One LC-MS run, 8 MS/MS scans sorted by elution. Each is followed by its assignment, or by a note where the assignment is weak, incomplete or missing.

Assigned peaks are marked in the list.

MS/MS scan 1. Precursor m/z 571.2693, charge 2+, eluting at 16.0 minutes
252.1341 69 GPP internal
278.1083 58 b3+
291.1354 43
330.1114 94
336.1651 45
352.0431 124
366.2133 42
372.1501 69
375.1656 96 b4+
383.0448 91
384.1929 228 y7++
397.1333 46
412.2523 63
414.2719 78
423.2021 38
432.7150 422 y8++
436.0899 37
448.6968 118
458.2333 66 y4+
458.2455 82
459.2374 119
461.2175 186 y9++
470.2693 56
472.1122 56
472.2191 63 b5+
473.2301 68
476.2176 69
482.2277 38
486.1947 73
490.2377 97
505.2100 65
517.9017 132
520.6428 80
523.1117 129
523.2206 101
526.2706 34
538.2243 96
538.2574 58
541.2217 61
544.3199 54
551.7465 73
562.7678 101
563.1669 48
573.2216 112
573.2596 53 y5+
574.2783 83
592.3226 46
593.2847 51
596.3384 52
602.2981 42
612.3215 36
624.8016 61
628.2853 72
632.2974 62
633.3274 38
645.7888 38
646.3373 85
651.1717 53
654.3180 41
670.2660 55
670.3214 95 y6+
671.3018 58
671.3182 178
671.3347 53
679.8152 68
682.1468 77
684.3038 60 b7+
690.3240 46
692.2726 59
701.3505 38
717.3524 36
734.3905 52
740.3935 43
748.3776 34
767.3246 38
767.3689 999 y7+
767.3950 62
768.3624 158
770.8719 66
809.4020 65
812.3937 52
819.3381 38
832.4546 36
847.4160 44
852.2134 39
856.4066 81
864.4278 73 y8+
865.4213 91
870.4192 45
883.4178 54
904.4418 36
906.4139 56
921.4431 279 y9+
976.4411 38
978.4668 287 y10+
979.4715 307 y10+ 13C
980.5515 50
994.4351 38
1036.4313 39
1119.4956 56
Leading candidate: YGGPPPDGPER (firm, 99%)
Measured neutral mass: 1140.524 Da; Residues the ladder does not order: G8-R11

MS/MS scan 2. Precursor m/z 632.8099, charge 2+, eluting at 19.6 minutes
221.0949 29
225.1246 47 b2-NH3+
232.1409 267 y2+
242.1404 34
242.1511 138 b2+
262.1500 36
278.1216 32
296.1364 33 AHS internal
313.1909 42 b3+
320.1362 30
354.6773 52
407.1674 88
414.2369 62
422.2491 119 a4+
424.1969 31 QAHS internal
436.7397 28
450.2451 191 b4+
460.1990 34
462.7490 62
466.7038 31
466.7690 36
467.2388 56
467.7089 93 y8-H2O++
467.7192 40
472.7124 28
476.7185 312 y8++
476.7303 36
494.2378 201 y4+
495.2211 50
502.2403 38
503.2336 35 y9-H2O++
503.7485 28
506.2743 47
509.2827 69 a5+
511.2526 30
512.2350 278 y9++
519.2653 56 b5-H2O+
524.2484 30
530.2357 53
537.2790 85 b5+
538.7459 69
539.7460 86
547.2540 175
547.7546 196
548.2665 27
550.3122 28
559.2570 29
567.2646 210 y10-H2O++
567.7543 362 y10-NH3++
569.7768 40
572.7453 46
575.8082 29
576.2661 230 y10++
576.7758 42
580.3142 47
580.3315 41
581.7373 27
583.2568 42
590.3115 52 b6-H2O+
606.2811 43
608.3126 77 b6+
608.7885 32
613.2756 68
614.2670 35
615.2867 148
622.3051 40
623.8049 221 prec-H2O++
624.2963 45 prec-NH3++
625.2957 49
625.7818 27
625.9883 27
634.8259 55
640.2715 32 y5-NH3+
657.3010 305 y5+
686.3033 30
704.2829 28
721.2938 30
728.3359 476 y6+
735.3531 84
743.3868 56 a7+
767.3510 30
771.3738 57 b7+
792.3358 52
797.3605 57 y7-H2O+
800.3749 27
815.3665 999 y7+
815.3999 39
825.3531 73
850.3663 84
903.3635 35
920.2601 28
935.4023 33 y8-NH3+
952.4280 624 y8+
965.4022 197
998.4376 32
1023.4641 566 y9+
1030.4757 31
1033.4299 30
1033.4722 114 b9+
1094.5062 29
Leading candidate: LQAHSAYFDGR (firm, 99%)
Measured neutral mass: 1263.605 Da; Residues the ladder does not order: F8-D9, G10-R11

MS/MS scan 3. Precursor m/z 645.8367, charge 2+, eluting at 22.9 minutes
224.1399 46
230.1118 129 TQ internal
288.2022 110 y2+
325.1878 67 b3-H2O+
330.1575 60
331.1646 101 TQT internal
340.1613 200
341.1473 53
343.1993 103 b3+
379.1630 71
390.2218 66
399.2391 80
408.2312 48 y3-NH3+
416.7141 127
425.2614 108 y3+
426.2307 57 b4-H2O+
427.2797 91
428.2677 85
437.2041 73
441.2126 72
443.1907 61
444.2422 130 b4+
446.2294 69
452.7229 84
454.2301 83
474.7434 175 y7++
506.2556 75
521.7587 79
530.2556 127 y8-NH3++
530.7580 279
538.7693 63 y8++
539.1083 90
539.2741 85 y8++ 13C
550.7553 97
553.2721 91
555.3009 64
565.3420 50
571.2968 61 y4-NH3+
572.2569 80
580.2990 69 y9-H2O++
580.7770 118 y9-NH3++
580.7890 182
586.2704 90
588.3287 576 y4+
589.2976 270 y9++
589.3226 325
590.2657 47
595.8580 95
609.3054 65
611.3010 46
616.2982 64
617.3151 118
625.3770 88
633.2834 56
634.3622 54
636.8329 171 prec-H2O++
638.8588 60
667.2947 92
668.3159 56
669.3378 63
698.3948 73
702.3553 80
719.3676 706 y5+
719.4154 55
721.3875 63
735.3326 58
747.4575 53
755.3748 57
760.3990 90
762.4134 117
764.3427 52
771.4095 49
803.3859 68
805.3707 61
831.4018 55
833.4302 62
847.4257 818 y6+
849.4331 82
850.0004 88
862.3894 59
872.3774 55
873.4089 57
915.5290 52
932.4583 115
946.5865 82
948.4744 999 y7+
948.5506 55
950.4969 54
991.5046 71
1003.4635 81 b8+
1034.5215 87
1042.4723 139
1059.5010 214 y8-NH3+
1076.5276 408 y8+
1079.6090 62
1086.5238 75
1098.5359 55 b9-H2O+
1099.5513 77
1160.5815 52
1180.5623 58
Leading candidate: LTQTQMYHIR (firm, 99%)
Measured neutral mass: 1289.659 Da; Residues the ladder does not order: I9-R10

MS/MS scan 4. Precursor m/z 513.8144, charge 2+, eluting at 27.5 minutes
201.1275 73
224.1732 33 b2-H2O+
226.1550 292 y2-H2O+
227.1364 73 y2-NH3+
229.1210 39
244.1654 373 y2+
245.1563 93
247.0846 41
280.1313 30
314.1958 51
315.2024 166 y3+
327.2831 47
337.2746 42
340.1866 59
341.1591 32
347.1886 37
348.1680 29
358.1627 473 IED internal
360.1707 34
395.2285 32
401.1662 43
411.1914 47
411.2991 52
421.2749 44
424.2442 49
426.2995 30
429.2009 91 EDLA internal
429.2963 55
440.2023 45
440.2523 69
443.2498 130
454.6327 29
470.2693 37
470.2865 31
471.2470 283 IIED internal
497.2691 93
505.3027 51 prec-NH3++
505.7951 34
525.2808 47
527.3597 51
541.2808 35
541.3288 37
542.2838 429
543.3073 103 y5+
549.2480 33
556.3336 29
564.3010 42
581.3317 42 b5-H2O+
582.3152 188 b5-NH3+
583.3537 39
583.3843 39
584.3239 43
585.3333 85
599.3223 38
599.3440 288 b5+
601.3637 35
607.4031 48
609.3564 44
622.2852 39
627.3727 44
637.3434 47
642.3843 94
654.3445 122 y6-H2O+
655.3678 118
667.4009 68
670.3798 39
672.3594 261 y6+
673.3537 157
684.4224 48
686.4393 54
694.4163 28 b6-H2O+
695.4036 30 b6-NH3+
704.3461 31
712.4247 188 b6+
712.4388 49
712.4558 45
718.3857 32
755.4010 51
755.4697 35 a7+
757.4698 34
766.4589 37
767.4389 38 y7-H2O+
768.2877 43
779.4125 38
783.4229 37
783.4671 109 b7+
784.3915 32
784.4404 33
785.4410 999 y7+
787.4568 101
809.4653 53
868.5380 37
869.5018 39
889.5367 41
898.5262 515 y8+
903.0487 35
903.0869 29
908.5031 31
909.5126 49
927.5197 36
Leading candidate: KIIEDLAPK (tentative, 50%); or KLIEDLAPK (tentative, 50%)
These differ only by I and L, which have the same mass.
Measured neutral mass: 1025.614 Da

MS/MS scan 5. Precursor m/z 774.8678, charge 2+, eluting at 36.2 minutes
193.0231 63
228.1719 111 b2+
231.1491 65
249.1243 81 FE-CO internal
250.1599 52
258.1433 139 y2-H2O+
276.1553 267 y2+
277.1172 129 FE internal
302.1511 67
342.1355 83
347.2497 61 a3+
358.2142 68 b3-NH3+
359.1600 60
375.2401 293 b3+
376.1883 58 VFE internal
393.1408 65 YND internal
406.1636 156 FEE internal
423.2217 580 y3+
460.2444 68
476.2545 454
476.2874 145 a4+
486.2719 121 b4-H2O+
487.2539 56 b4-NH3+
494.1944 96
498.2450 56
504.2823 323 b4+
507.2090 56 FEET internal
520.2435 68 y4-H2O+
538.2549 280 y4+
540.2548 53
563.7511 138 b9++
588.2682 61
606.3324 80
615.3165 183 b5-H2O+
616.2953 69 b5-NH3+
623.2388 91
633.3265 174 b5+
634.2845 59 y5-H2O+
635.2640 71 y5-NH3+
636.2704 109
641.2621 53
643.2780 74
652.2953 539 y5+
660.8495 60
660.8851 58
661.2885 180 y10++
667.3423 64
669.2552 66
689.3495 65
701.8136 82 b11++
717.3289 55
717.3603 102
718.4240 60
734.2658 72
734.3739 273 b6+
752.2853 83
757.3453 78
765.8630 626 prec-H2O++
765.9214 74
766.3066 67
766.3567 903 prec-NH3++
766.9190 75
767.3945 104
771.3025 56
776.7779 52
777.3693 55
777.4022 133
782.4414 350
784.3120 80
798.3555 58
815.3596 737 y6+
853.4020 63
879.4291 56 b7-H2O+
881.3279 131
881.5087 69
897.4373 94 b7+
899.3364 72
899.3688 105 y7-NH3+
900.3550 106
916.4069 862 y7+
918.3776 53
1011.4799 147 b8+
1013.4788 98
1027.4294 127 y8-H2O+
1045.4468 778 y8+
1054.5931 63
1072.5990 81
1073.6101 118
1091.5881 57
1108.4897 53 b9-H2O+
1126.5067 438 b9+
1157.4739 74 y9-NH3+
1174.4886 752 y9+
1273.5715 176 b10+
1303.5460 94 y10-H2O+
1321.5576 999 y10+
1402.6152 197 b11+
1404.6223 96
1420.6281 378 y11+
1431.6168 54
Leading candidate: KVFEETYNDFEK (firm, 99%)
Measured neutral mass: 1547.721 Da; Residues the ladder does not order: none

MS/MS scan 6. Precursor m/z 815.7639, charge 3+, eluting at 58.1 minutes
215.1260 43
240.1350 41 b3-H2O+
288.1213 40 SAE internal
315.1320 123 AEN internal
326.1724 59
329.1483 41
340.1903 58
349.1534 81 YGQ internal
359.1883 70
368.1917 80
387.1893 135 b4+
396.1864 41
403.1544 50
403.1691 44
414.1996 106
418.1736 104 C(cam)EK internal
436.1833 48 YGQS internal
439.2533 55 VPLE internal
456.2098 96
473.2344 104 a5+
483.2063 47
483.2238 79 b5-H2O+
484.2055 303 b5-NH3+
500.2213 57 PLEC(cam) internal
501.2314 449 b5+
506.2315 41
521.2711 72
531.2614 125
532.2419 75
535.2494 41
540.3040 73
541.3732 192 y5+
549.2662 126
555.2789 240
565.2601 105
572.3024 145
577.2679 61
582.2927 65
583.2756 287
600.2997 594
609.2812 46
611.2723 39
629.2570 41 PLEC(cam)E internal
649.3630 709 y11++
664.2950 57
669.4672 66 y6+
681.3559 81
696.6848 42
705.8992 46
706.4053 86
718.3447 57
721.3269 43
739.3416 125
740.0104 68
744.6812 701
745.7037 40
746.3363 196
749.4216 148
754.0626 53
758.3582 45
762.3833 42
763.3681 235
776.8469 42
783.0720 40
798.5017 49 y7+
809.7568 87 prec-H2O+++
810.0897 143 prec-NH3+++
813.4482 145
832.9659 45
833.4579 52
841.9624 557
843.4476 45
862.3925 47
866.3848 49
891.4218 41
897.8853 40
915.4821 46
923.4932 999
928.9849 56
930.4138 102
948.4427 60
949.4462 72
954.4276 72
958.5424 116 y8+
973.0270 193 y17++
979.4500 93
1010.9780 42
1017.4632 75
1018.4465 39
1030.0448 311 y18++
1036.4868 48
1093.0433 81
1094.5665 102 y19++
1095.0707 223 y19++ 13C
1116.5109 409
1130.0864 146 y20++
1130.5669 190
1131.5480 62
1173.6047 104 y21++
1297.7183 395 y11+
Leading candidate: VSAENLYGQSVPLEC(cam)EKPIIAK (good, 90%)
Measured neutral mass: 2444.270 Da; Residues the ladder does not order: L6-V11, P12-E14, P18-K22

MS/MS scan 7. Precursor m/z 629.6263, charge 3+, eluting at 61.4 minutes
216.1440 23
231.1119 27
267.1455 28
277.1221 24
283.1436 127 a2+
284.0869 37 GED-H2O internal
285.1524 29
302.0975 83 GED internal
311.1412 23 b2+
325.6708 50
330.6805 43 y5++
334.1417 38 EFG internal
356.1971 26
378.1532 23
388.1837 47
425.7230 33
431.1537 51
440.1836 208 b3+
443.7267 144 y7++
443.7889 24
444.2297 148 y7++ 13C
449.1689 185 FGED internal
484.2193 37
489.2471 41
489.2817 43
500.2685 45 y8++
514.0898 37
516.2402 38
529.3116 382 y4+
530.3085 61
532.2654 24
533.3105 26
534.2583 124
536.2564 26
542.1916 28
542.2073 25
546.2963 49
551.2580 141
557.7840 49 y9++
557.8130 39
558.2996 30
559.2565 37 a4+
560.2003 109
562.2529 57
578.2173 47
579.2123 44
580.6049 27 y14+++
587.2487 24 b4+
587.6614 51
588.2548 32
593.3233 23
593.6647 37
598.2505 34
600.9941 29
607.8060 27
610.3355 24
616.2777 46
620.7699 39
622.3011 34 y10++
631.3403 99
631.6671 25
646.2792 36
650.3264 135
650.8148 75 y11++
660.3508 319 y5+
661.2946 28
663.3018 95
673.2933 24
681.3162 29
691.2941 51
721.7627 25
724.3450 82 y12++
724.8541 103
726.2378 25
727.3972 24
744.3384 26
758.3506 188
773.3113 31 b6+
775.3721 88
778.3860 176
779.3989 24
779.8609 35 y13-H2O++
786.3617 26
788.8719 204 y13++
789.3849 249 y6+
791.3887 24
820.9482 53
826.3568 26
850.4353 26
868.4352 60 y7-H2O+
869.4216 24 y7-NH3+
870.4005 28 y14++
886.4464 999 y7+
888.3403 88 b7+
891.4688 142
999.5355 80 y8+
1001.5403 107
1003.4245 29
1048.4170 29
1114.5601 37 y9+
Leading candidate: FYEFGEDIPEMPERK (firm, 99%)
Measured neutral mass: 1885.857 Da; Residues the ladder does not order: P12-K15

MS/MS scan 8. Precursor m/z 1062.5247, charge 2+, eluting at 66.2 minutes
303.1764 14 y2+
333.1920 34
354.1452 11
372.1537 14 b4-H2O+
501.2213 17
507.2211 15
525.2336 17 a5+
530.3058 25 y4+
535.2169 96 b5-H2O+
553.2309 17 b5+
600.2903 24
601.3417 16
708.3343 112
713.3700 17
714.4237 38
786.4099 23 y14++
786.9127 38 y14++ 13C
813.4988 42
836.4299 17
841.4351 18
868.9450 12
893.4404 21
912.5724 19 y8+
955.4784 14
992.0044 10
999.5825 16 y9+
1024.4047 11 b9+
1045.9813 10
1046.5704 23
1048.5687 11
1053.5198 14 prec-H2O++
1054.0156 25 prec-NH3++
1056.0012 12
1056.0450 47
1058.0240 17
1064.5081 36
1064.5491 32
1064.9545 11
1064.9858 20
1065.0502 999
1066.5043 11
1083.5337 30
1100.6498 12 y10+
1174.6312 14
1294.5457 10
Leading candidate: NSTSYPNMETSIVLGNIQR (good, 90%)
Measured neutral mass: 2123.035 Da; Residues the ladder does not order: N1-Y5, P6-E9, I12-G15, N16-I17, Q18-R19

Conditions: Taxon: Adineta vaga. Soluble protein extraction by Dounce lysis, dialysis, FASP tryptic digestion, nanoUHPLC (C18 25 cm) on timsTOF Pro (Bruker) nanoLC-MS/MS. Sample details: material: whole animal soluble protein extract. The sample was digested using trypsin. Run on timsTOF Pro.